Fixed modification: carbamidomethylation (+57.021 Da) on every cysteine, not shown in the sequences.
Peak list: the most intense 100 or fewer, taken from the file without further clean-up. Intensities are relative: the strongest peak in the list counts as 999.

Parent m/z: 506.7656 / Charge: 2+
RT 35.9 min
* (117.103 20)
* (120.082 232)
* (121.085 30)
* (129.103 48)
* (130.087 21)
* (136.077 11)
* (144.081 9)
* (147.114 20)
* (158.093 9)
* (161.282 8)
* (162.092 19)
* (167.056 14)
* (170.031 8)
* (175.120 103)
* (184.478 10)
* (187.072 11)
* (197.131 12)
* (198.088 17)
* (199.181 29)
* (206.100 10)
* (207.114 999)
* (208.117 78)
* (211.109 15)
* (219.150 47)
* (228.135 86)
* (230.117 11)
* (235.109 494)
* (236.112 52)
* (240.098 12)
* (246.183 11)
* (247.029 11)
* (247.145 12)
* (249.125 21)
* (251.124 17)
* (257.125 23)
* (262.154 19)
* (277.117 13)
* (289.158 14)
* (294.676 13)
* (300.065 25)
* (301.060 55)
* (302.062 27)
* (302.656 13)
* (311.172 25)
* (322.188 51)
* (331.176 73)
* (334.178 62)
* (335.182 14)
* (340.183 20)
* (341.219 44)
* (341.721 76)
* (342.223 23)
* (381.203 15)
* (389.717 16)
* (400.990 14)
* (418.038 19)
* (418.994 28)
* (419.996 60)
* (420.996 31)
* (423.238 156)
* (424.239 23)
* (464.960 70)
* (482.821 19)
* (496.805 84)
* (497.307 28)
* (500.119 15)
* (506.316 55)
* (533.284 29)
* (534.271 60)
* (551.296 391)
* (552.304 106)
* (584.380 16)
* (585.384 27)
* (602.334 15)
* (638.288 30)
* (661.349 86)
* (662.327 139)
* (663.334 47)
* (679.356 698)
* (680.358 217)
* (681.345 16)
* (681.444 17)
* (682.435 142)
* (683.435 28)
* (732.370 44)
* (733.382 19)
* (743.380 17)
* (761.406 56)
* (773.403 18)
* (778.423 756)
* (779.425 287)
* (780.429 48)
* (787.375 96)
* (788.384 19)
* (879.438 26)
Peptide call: SFVQQTFR, probability 99%
Modifications: none; Chemical formula: C46H69N13O13; Calculated mass: 1011.5138 Da; Matched intensity: 77%; Source protein: Serine/Arginine-related protein 53 (RSRC1, Q96IZ7); Position in protein: 239-246; Precursor neutral mass: 1011.517 Da; Residues whose order the peaks leave open: S1-F2
Annotation: {"207.114": "a2", "778.423": "y6", "679.356": "y5", "235.109": "b2", "551.296": "y4", "779.425": "y6 iso1", "120.082": "imm. F", "680.358": "y5 iso1", "423.238": "y3", "662.327": "y5-NH3", "552.304": "y4 iso1", "175.120": "y1", "661.349": "y5-H2O", "228.135": "internal VQ", "208.117": "a2 iso1", "331.176": "y5-H2O 2+", "334.178": "b3", "534.271": "y4-NH3", "236.112": "b2 iso1", "322.188": "y2", "780.429": "y6 iso2", "663.334": "y5-NH3 iso1", "219.150": "internal FV-CO", "121.085": "imm. F iso1", "533.284": "y4-H2O", "257.125": "internal QQ", "424.239": "y3 iso1", "249.125": "internal TF", "340.183": "y5 2+", "389.717": "y6 2+", "381.203": "y6-NH3 2+", "335.182": "b3 iso1", "247.145": "internal FV", "230.117": "internal QT", "158.093": "y1-NH3"}

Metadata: Derived from Homo sapiens. The fragments were produced by HCD.